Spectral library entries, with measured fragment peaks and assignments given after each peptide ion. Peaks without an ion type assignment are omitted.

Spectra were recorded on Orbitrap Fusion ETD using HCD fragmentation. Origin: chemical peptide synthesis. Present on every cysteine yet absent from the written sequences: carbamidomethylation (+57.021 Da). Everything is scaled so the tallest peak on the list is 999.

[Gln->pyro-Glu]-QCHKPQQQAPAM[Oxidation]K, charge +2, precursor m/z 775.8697
110.072	225	H immonium
129.103	146	y1-H2O+
147.113	29	y1+
230.151	57	y2-CH4SO+
266.163	188	HK internal
294.150	180	y2+
301.189	34	y3-CH4SO+
381.137	239	a3+
398.242	374	y4-CH4SO+
409.133	487	b3+
410.131	39	b3+ M+1
462.240	455	y4+
533.278	151	y5+
537.226	999	b4+
553.278	170	PQQQA internal
593.778	50	b10++
629.299	62	b11++
743.869	964	precursor-CH4SO++
767.361	163	precursor-NH3++
950.510	600	y9-CH4SO+
1014.510	628	y9+
1018.454	125	b8+
1072.466	59	b9-NH3+
1089.495	395	b9+
1257.593	43	b11+
Match probability: 99%

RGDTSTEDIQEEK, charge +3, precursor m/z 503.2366
101.072	86	Q immonium
102.056	369	E immonium
129.103	192	y1-H2O+
130.087	114	y1-NH3+
147.114	212	y1+
201.125	227	DI-CO internal
203.104	95	y3++
213.088	68	TE-H2O internal
214.131	53	b2+
227.068	80	ED-H2O internal
229.120	72	DI internal
231.099	118	TE internal
232.106	30	TE internal M+1
240.100	46	QE-H2O internal
241.083	67	EE-H2O internal
242.152	69	IQ internal
245.079	82	ED internal
250.118	35	b5-H2O++
258.110	125	QE internal
258.146	212	y2-H2O+
259.094	30	EE internal
276.157	272	y2+
300.643	88	b6-H2O++
323.675	67	y5++
329.159	385	b3+
346.127	92	TED internal
357.180	104	DIQ internal
365.165	40	b7-H2O++
371.194	35	IQE internal
387.194	324	y3-H2O+
402.214	85	a4+
405.203	279	y3+
412.196	170	b4-H2O+
430.207	522	b4+
486.223	91	EDIQ internal
489.245	200	a5+
497.239	63	precursor-H2O+++
499.229	764	b5-H2O+
515.249	287	y4-H2O+
516.235	518	y4-NH3+
517.240	719	b5+
533.260	572	y4+
590.293	185	a6+
600.278	614	b6-H2O+
618.288	548	b6+
646.345	415	y5+
719.341	67	a7+
743.365	44	y6-H2O+
744.347	73	y6-NH3+
747.333	186	b7+
761.373	999	y6+
844.343	42	b8-H2O+
862.360	668	b8+
872.408	161	y7-H2O+
890.416	356	y7+
975.437	41	b9+
991.463	92	y8+
992.479	39	y8+ M+1
Match probability: 99%